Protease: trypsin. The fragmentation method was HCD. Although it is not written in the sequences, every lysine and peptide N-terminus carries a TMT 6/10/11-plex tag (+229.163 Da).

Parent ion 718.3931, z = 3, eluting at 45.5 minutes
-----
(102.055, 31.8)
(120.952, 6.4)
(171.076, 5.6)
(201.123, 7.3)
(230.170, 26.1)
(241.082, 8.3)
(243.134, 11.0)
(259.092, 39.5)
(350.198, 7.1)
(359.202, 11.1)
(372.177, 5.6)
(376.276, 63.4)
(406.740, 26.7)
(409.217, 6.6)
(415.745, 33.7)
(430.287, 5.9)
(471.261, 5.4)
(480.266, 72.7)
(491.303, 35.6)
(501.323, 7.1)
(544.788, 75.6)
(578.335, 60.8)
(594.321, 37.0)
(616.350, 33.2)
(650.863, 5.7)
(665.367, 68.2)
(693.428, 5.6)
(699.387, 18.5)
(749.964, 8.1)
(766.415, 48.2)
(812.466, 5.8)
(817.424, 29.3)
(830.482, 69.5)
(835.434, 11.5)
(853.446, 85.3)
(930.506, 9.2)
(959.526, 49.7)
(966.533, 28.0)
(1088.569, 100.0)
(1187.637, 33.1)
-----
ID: SLADTLEEVLSTSSDK 0.99
Elemental formula: C86[13C]8H159N19[15N]2O35
Precursor error: +2.7 ppm
Bond coverage: 13 of 15
Observed mass: 2152.157 Da
Residues the ladder does not order: S1-L2, T5-L6
Annotation: y1 at 376.276, y2 at 491.303, y3 at 578.335, y4 at 665.367, y5 at 766.415, y6 at 853.446, y7 at 966.533, b2 at 430.287, b3 at 501.323, b4 at 616.350, b6 at 830.482, b7 at 959.526, b8 at 1088.569, b9 at 1187.637, y6-H2O at 835.434, b5-H2O at 699.387, b6-H2O at 812.466, internal-LS at 201.123, internal-EE-H2O at 241.082, internal-LE at 243.134, internal-EE at 259.092, internal-LEE at 372.177, immonium E at 102.055, tag ion at 230.170